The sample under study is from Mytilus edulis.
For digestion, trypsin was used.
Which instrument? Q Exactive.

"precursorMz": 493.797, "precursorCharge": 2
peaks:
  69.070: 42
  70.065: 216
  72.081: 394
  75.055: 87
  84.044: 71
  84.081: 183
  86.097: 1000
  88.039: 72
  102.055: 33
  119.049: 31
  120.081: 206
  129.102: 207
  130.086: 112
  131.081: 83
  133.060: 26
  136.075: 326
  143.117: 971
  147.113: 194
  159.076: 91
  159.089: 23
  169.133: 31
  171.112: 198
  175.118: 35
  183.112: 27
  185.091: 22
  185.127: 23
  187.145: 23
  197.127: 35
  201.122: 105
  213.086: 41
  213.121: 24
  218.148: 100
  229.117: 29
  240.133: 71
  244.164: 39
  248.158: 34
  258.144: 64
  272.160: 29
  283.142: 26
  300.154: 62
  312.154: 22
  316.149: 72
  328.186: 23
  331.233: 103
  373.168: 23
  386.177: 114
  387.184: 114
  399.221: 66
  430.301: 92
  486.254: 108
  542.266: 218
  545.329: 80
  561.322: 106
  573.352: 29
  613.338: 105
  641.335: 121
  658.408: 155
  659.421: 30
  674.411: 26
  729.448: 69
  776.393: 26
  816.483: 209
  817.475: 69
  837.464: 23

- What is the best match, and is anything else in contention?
  1. GISALDVLAK, high

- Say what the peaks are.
  72.081 immonium V, 84.081 immonium K-NH3, 86.097 immonium L/I, 88.039 immonium D, 129.102 y1-H2O, 130.086 y1-NH3, 131.081 internal SA-CO, 143.117 a2, 147.113 y1, 159.076 internal SA, 171.112 b2, 185.127 internal AL, 201.122 y2-NH3, 218.148 y2, 229.117 internal LD, 240.133 b3-H2O, 258.144 b3, 272.160 internal ISA, 300.154 internal ALD, 328.186 internal LDV, 331.233 y3, 387.184 internal SALD, 399.221 internal ALDV, 430.301 y4, 545.329 y5, 658.408 y6, 729.448 y7, 816.483 y8

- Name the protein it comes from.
  BAIAP3 (MEDL_2765, A0A8S3PVJ2), residues 1175 to 1184.

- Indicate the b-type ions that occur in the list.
  b2 and b3.

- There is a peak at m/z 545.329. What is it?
  Ion: y5. m/z: 545.329. Corresponds to the last 5 residues (DVLAK), charge 1+.